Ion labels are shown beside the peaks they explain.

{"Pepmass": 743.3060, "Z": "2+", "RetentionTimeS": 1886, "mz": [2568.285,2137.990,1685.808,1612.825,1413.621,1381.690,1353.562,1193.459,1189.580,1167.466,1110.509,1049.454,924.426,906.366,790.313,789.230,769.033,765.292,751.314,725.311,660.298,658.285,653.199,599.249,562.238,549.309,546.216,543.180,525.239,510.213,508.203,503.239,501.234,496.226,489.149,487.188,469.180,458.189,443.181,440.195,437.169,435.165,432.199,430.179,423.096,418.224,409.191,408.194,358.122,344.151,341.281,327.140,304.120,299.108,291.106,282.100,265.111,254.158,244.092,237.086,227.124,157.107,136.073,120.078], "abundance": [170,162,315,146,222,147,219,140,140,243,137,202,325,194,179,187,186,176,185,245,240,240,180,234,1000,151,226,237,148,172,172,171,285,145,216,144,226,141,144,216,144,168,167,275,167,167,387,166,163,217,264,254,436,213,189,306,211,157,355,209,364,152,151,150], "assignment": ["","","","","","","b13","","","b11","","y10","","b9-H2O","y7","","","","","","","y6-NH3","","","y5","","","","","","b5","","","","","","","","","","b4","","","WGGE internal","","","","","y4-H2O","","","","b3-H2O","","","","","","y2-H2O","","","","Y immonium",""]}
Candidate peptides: {"GTYDAGMDIWGGEN": 0.90}
Modified residues: none | Chemical formula: C63H88N16O24S | Calculated mass: 1484.5878 Da | Mass error: +6.5 ppm | Matched intensity: 28% | Bonds covered: 6 of 13 | Neutral mass: 1484.597 Da | Residues whose order the peaks leave open: G1-D4, G6-M7, D8-I9, W10-G11, G12-E13

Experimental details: Sample origin: Homo sapiens. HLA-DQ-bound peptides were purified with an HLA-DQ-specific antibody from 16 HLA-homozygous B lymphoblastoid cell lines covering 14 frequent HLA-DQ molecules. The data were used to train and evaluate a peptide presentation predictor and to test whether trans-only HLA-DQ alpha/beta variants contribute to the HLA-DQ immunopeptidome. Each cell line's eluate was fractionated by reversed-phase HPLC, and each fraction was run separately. Experimental condition: run type: fraction series; strain: IHW09075; material: HLA-homozygous B lymphoblastoid cells; medium: RPMI with 15% fetal bovine serum and sodium pyruvate; extract: HLA-DQ-bound peptides (SPVL3 antibody affinity eluate); fraction: RP-HPLC fraction 22. The workflow contained no protease digestion step. Run on TripleTOF 5600.